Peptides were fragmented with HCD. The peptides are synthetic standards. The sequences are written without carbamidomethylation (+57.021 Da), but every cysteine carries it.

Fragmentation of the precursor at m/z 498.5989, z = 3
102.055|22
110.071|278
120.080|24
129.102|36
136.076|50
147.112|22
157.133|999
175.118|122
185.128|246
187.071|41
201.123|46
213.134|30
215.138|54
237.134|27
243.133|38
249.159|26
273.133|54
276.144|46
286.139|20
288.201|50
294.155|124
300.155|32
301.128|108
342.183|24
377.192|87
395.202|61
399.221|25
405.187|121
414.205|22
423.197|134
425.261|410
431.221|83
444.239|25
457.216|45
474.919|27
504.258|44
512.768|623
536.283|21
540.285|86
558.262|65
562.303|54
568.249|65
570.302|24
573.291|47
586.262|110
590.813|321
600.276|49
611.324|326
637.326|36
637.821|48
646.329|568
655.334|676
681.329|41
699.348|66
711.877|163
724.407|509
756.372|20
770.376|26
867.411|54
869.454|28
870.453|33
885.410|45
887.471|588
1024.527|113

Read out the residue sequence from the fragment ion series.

Given a precursor m/z of 498.5989 and a charge of 3+, the neutral mass equals 1492.775 Da.

Stepping through the y ions from the C-terminus, beginning from water plus a proton (19.018):
y1 175.118: +156.100 = R
y2 288.201: +113.083 = L/I
y3 425.261: +137.060 = H
y4 540.285: +115.024 = D
y5 611.324: +71.039 = A
y6 724.407: +113.083 = L/I
y7 887.471: +163.064 = Y
y8 1024.527: +137.056 = H
Spacing between the final y ion and MH+: 469.26 = a stretch that the mass alone does not identify

Reading the b ions from the N-terminus, with a proton (1.007) as the start:
b2 185.128: +184.121 = a mass that would fit A + L/I
b(n) 770.376: +585.248 = a stretch that the mass alone does not identify

b 185.128 plus y 1024.527 differs from the neutral mass plus two protons by 285.13 = a mass that would fit E + R, or V + W

Together the steps give [184.121 Da][285.13 Da]HYLADHLR, with each open stretch written as its mass. L stands for leucine or isoleucine, which have the same mass.

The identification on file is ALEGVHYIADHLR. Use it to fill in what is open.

Gap 184.121 -> AL (184.121)
Gap 285.13 -> EGV (285.132)
Total: 1492.779 Da calculated, 1492.775 Da from the precursor.

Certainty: confident
Assigned peaks: 102.055: imm(E), 110.071: imm(H), 136.076: imm(Y), 157.133: a2, 175.118: y1, 185.128: b2, 187.071: int EG, 213.134: y3^2, 215.138: int LE-28, 237.134: int VH, 243.133: int LE, 273.133: int HY-28, 286.139: int EGV, 288.201: y2, 294.155: int GVH, 300.155: int LEG, 301.128: int HY, 399.221: int LEGV, 423.197: int EGVH, 425.261: y3, 444.239: y7^2, 457.216: int GVHY, 474.919: y12^3, 504.258: y8-17^2, 512.768: y8^2, 540.285: y4, 562.303: y9^2, 590.813: y10^2, 611.324: y5, 646.329: y11-18^2, 655.334: y11^2, 711.877: y12^2, 724.407: y6, 770.376: b7, 869.454: y7-18, 887.471: y7, 1024.527: y8